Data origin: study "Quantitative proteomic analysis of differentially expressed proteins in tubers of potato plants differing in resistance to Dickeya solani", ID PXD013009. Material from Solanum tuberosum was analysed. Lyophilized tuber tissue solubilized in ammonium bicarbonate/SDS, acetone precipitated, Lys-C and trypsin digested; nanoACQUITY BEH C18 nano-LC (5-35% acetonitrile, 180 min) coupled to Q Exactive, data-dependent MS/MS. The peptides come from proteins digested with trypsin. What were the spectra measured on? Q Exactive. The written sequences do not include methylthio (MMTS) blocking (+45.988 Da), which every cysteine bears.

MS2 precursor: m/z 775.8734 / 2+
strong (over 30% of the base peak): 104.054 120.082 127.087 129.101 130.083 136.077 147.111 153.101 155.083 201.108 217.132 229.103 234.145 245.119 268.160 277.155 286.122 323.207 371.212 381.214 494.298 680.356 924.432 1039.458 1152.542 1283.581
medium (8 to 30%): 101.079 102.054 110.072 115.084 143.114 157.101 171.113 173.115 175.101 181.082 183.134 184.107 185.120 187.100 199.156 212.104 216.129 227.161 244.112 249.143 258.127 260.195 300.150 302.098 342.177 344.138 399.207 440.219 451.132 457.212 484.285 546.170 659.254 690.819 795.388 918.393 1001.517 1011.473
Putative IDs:
1) IGPMLDEDGELFSK | 0.99
Modifications: none; Error: -0.7 ppm; Cleavages seen: 11 of 13; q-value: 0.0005; Protein's organism: Solanum tuberosum; Precursor neutral mass: 1549.732 Da; Order not fixed by the main ion series: I1-G2, G9-E10
Fragment matches:
- y9, 1039.458
- y10, 1152.542
- y1-H2O, 129.101
- F immonium, 120.082
- y1, 147.111
- b2-H2O, 153.101
- y2, 234.145
- y3, 381.214
- internal-GPM, 286.122
- y6, 680.356
- M immonium, 104.054
- y4, 494.298
- y8, 924.432
- a4, 371.212
- y11, 1283.581
- b4, 399.207
- y7, 795.388
- y12^2+, 690.819
- internal-PMLD, 457.212
- b2, 171.113
- E immonium, 102.054
- internal-EDG, 302.098